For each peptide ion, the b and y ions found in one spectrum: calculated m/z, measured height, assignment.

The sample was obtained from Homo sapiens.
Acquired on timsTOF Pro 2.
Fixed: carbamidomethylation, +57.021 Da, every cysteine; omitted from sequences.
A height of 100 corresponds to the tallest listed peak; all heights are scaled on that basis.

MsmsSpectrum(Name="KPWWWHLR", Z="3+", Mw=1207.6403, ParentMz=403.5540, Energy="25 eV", peaks={399.214: (49.15, "y5++"), 412.234: (25.63, "b3+"), 425.262: (40.60, "y3+"), 492.254: (46.58, "y6++"), 540.780: (48.29, "y7++"), 598.314: (54.69, "b4+"), 611.341: (100.00, "y4+"), 797.421: (66.26, "y5+"), 983.500: (35.89, "y6+")})

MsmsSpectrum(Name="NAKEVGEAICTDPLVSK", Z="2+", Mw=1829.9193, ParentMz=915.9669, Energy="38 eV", peaks={314.182: (47.85, "b3+"), 542.293: (60.69, "b5+"), 543.350: (72.85, "y5+"), 599.315: (87.84, "b6+"), 658.377: (66.41, "y6+"), 799.394: (100.00, "b8+"), 919.455: (67.87, "y8+"), 1103.577: (61.43, "y10+"), 1288.584: (93.55, "b12+"), 1289.641: (72.85, "y12+"), 1517.752: (47.85, "y14+"), 1597.789: (87.84, "b15+")})

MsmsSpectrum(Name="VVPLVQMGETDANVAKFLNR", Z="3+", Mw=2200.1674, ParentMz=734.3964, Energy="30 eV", peaks={508.349: (56.74, "b5+"), 516.801: (77.10, "y9++"), 636.408: (39.31, "b6+"), 717.870: (77.10, "y13++"), 748.446: (24.88, "y6+"), 767.448: (47.27, "b7+"), 783.391: (86.57, "y14++"), 847.420: (77.10, "y15++"), 896.954: (89.06, "y16++"), 953.496: (69.63, "y17++"), 953.512: (56.74, "b9+"), 961.558: (43.77, "y8+"), 1002.023: (100.00, "y18++"), 1032.595: (32.84, "y9+"), 1248.670: (35.82, "y11+")})

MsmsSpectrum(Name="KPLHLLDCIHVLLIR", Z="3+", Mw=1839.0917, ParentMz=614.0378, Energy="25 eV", peaks={226.155: (92.68, "b2+"), 476.298: (69.34, "b4+"), 489.266: (100.00, "b8++"), 514.371: (91.99, "y4+"), 613.440: (80.66, "y5+"), 663.871: (22.00, "b11++"), 702.466: (14.66, "b6+"), 750.498: (47.34, "y6+"), 751.437: (90.67, "y12++"), 833.497: (100.00, "b14++"), 977.524: (49.34, "b8+"), 1090.608: (64.01, "b9+")})

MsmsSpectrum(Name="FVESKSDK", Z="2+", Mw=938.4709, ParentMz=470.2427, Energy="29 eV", peaks={247.144: (27.34, "b2+"), 349.172: (35.67, "y3+"), 477.267: (31.67, "y4+"), 564.299: (74.32, "y5+"), 693.341: (100.00, "y6+"), 792.410: (57.32, "y7+"), 793.373: (27.66, "b7+")})

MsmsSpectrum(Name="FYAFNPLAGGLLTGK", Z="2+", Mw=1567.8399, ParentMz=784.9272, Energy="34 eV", peaks={305.182: (43.73, "y3+"), 311.139: (52.64, "b2+"), 382.176: (49.85, "b3+"), 418.266: (27.86, "y4+"), 529.245: (39.55, "b4+"), 531.350: (33.98, "y5+"), 588.372: (34.25, "y6+"), 643.287: (64.36, "b5+"), 645.393: (60.99, "y7+"), 716.430: (27.59, "y8+"), 829.514: (44.02, "y9+"), 853.424: (23.95, "b7+"), 924.461: (30.08, "b8+"), 926.567: (100.00, "y10+"), 981.483: (19.49, "b9+"), 1038.504: (8.91, "b10+"), 1040.610: (48.19, "y11+"), 1151.588: (33.15, "b11+"), 1187.678: (38.16, "y12+"), 1258.715: (22.01, "y13+"), 1264.672: (16.99, "b12+"), 1421.779: (8.07, "y14+")})

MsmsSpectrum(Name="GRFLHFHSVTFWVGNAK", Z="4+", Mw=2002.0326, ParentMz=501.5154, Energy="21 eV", peaks={337.685: (59.77, "y6++"), 389.214: (58.50, "y4+"), 488.283: (100.00, "y5+"), 491.754: (85.16, "b8++"), 541.288: (81.35, "b9++"), 591.812: (78.37, "b10++"), 665.346: (43.65, "b11++"), 674.362: (15.26, "y6+"), 758.386: (80.08, "b12++"), 758.410: (55.91, "b6+"), 821.430: (41.53, "y7+"), 895.469: (53.81, "b7+"), 922.478: (25.00, "y8+")})

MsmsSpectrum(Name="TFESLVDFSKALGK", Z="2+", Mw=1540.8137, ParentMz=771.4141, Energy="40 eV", peaks={204.134: (22.38, "y2+"), 249.123: (64.36, "b2+"), 317.218: (100.00, "y3+"), 378.166: (76.90, "b3+"), 465.198: (63.62, "b4+"), 516.350: (65.72, "y5+"), 603.382: (39.16, "y6+"), 677.350: (47.56, "b6+"), 750.451: (97.90, "y7+"), 792.377: (48.95, "b7+"), 865.478: (65.72, "y8+"), 939.446: (20.98, "b8+"), 964.546: (46.85, "y9+"), 1077.630: (30.76, "y10+"), 1164.662: (83.94, "y11+"), 1293.705: (46.14, "y12+"), 1395.715: (28.66, "b13+")})

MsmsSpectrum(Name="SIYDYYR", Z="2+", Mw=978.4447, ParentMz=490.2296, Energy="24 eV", peaks={364.187: (35.25, "b3+"), 479.214: (31.13, "b4+"), 501.246: (21.69, "y3+"), 616.273: (29.15, "y4+"), 779.336: (100.00, "y5+"), 892.420: (20.53, "y6+")})

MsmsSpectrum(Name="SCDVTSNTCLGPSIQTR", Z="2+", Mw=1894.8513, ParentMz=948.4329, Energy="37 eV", peaks={363.097: (81.30, "b3+"), 404.225: (61.52, "y3+"), 462.165: (82.96, "b4+"), 563.213: (45.04, "b5+"), 604.341: (75.29, "y5+"), 650.245: (58.25, "b6+"), 701.394: (54.93, "y6+"), 758.416: (100.00, "y7+"), 764.288: (81.30, "b7+"), 865.336: (48.34, "b8+"), 871.500: (59.33, "y8+"), 1031.530: (48.90, "y9+"), 1132.578: (29.13, "y10+"), 1138.450: (71.44, "b10+"), 1195.472: (68.12, "b11+"), 1246.621: (50.54, "y11+"), 1333.653: (42.31, "y12+"), 1492.641: (23.62, "b14+")})

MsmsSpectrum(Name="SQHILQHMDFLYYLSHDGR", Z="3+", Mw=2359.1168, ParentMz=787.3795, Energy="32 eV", peaks={422.725: (7.27, "b7++"), 466.241: (46.80, "b4+"), 484.226: (27.32, "y4+"), 545.759: (100.00, "b9++"), 571.258: (31.69, "y5+"), 579.325: (36.62, "b5+"), 619.293: (43.02, "b10++"), 675.835: (59.03, "b11++"), 684.342: (27.91, "y6+"), 707.383: (48.27, "b6+"), 757.366: (29.93, "b12++"), 827.378: (43.60, "y13++"), 838.898: (47.09, "b13++"), 847.406: (43.60, "y7+"), 891.407: (28.20, "y14++"), 1004.491: (47.09, "y16++"), 1007.486: (8.43, "b16++"), 1010.469: (26.46, "y8+"), 1073.020: (32.84, "y17++"), 1123.553: (28.20, "y9+"), 1270.621: (29.08, "y10+"), 1385.648: (15.99, "y11+")})

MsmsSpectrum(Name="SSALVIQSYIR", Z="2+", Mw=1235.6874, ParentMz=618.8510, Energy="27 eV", peaks={246.108: (95.36, "b3+"), 359.193: (100.00, "b4+"), 538.298: (88.38, "y4+"), 666.357: (86.82, "y5+"), 779.441: (86.04, "y6+"), 878.509: (98.44, "y7+"), 991.594: (68.21, "y8+")})

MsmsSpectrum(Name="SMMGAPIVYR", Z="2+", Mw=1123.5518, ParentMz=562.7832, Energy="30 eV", peaks={219.080: (43.92, "b2+"), 350.120: (10.59, "b3+"), 407.142: (17.65, "b4+"), 437.251: (45.87, "y3+"), 550.335: (20.79, "y4+"), 647.388: (100.00, "y5+"), 718.425: (20.40, "y6+"), 775.446: (65.87, "y7+"), 906.487: (39.99, "y8+")})